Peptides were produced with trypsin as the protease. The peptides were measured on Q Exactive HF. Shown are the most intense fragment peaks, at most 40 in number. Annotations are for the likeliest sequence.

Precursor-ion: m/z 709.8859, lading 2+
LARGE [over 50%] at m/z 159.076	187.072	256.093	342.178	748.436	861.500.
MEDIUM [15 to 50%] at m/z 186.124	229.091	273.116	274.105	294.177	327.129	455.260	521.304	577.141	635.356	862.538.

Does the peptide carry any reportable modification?
No modifications to list.

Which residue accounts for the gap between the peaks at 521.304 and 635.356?
Gap: 114.052 | Match: asparagine (N) | Residue mass: 114.043

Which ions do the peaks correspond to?
y2+ 294.177 | y4+ 521.304 | y5+ 635.356 | y6+ 748.436 | b2+ 187.072 | b3+ 274.105 | b3-H2O+ 256.093 | b4-H2O+ 327.129 | a2+ 159.076 | int(LNN) 342.178 | int(ILNN) 455.260

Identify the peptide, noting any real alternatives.
DASANVILNNLFK
Posterior probability: 99%